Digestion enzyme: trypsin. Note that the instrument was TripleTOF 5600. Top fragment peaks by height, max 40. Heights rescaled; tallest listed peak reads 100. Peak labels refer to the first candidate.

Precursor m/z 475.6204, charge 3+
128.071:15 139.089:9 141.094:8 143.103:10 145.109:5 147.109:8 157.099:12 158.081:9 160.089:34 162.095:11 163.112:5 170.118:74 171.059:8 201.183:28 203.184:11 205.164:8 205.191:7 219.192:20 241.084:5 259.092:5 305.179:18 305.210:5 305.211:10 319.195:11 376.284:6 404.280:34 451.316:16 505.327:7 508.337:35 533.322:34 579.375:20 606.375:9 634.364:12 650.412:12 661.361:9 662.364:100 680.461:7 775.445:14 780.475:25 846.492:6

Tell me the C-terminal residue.
K, lysine.

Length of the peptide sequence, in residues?
It has 8 residues.

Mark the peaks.
y_1 (451.316); y_2 (508.337); y_3 (579.375); y_4 (650.412); b_1 (404.280); b_2 (533.322); b_3 (662.364); b_4 (775.445); b_5 (846.492); a_1 (376.284); a_2 (505.327); a_3 (634.364); int(EE) (259.092); whole tag (305.211)

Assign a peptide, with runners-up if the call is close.
  (itraq8)-VEEIAAGK(itraq8): confident, 99%

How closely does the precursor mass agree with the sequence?
m/z (calc) = 475.6238; error = -7.2 ppm.

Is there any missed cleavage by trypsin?
None were missed.

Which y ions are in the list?
y1, y2, y3 and y4.

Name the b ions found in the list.
b1, b2, b3, b4 and b5.